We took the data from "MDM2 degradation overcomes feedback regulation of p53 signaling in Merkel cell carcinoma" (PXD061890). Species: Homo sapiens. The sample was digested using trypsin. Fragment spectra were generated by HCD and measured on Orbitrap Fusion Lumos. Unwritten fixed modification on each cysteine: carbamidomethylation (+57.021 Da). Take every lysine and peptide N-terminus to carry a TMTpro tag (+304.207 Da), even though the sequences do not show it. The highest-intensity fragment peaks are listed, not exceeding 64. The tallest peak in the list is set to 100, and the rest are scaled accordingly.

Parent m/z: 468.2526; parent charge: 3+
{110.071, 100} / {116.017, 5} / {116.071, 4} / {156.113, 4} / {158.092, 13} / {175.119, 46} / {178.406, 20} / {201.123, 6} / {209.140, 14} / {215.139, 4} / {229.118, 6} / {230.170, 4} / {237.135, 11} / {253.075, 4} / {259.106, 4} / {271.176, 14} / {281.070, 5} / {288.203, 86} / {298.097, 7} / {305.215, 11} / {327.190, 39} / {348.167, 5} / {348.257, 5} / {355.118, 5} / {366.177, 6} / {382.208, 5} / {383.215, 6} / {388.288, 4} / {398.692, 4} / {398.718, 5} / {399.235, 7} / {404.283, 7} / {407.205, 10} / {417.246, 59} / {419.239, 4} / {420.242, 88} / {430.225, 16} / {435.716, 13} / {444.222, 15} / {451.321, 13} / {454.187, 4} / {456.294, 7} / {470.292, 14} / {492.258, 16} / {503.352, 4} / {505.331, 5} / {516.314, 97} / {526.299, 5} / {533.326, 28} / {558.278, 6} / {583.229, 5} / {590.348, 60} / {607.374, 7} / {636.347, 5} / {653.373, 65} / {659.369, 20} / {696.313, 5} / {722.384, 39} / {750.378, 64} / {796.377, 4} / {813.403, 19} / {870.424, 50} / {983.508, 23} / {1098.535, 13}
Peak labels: 175.119 = y1+ +R, 288.203 = y2+ +L, 417.246 = y3+ +E, 516.314 = y4+ +V, 653.373 = y5+ +H, 327.190 = y5++, 813.403 = y6+ +C, 407.205 = y6++, 870.424 = y7+ +G, 435.716 = y7++, 983.508 = y8+ +L, 492.258 = y8++, 420.242 = b1+ +D, 533.326 = b2+ +L, 590.348 = b3+ +G, 750.378 = b4+ +C, 444.222 = b5++ +H, 558.278 = b7++ +VE, 158.092 = y1-NH3+, 271.176 = y2-NH3+, 399.235 = y3-H2O+, 636.347 = y5-NH3+, 796.377 = y6-NH3+, 398.692 = y6-NH3++, 505.331 = a2+, 722.384 = a4+, 201.123 = internal-VE-CO, 209.140 = internal-HV-CO, 229.118 = internal-VE, 237.135 = internal-HV, 298.097 = internal-CH, 348.167 = internal-HVE-H2O, 355.118 = internal-GCH, 366.177 = internal-HVE, 454.187 = internal-GCHV, 110.071 = imm H, 305.215 = tag ion
Potential peptides: {"DLGCHVELR": "very strong"}
Modified residues: only the fixed ones
Elemental formula: C53[13C]7H100N16[15N]2O18S
Precursor mass error: +0.0 ppm
Matched intensity: 84%
Backbone bonds with an ion: 8 of 8
Stretches of unproven order: none